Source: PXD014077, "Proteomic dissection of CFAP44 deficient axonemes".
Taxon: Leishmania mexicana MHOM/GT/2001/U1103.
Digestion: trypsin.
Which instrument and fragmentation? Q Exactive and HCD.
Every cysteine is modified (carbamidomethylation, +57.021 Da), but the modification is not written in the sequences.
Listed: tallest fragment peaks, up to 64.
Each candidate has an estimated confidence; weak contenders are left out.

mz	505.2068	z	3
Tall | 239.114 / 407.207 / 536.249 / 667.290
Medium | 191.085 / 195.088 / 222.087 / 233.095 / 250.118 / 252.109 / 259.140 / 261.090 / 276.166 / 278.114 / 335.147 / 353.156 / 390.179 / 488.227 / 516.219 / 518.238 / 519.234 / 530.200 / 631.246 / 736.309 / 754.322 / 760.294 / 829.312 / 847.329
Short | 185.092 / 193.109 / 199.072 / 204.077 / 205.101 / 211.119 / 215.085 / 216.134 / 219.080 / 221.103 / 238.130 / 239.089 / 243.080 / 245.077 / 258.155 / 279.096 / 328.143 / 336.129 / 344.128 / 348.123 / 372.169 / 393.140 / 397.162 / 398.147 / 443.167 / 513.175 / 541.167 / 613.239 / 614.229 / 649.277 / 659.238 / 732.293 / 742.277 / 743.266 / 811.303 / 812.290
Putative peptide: THNYDESMEMTR
Assignment confidence: 99%
Competing matches: -
Mods: none
Formula: C60H92N18O24S2
Matched intensity: 88%
Bond coverage: 9 of 11
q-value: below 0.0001
Protein: Trichohyalin-plectin-homology domain-containing protein (LMXM_36_4910, E9ATS5)
Order not fixed by the main ion series: T1-H2, T11-R12
Fragment assignments: 191.085 -> SM-CO internal | 205.101 -> MT-CO internal | 211.119 -> a2 | 215.085 -> MT-H2O internal | 219.080 -> SM internal | 221.103 -> b2-H2O | 233.095 -> MT internal | 239.114 -> b2 | 243.080 -> ME-H2O internal | 245.077 -> DE internal | 250.118 -> NY-CO internal | 252.109 -> HN internal | 258.155 -> y2-H2O | 259.140 -> y2-NH3 | 261.090 -> ME internal | 276.166 -> y2 | 278.114 -> NY internal | 279.096 -> YD internal | 335.147 -> b3-H2O | 336.129 -> b3-NH3 | 348.123 -> ESM internal | 353.156 -> b3 | 390.179 -> y3-NH3 | 393.140 -> NYD internal | 407.207 -> y3 | 488.227 -> a4 | 516.219 -> b4 | 518.238 -> y4-H2O | 530.200 -> HNYD internal | 536.249 -> y4 | 613.239 -> b5-H2O | 631.246 -> b5 | 649.277 -> y5-H2O | 667.290 -> y5 | 732.293 -> a6 | 736.309 -> y6-H2O | 742.277 -> b6-H2O | 743.266 -> b6-NH3 | 754.322 -> y6 | 760.294 -> b6 | 829.312 -> b7-H2O | 847.329 -> b7